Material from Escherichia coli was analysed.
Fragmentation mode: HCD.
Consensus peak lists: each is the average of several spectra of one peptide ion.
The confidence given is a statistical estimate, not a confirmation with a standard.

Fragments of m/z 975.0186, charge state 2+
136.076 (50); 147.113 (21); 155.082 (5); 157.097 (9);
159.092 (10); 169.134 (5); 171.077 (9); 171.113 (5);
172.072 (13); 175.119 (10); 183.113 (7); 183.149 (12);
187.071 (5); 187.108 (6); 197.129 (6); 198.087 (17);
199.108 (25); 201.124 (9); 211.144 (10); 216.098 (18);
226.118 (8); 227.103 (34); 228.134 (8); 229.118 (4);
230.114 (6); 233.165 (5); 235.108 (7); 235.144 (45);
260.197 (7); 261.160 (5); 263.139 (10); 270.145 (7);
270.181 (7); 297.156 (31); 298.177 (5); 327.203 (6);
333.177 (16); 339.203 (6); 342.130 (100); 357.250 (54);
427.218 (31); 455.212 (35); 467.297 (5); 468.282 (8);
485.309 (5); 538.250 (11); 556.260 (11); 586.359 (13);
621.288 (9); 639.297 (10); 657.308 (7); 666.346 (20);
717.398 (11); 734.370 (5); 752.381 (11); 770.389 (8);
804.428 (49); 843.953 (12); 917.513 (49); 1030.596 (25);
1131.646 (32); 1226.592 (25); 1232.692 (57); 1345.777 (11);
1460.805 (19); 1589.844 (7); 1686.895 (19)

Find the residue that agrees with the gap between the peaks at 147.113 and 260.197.
They sit 113.084 apart, and that matches leucine or isoleucine (L/I) (residue mass 113.084).

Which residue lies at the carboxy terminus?
K = lysine.

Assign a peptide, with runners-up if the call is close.
YVPEDITTLLSMTQPLK [firm]

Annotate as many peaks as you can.
m/z 136.076: imm(Y)
m/z 147.113: y1
m/z 169.134: internal VP-CO
m/z 183.113: internal LS-H2O
m/z 183.149: internal PL-CO
m/z 197.129: internal VP
m/z 199.108: internal PE-CO
m/z 201.124: internal LS
m/z 211.144: internal PL
m/z 226.118: internal QP
m/z 227.103: internal PE
m/z 229.118: internal DI
m/z 230.114: internal TQ
m/z 235.144: a2
m/z 260.197: y2
m/z 263.139: b2
m/z 339.203: internal QPL
m/z 342.130: internal PED
m/z 357.250: y3
m/z 455.212: internal PEDI
m/z 467.297: y4-H2O
m/z 468.282: y4-NH3
m/z 485.309: y4
m/z 556.260: internal PEDIT
m/z 586.359: y5
m/z 657.308: internal PEDITT
m/z 717.398: y6
m/z 804.428: y7
m/z 843.953: y15++
m/z 917.513: y8
m/z 1030.596: y9
m/z 1131.646: y10
m/z 1232.692: y11
m/z 1345.777: y12
m/z 1460.805: y13
m/z 1589.844: y14
m/z 1686.895: y15

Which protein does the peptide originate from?
Cyclic di-GMP binding protein BcsE (bcsE, P37657), residues 346 to 362.

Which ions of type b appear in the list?
b2.

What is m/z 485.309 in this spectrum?
m/z 485.309 represents y4, namely the last 4 residues (QPLK), charge 1+.

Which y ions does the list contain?
y1, y2, y3, y4, y5, y6, y7, y8, y9, y10, y11, y12, y13, y14 and y15.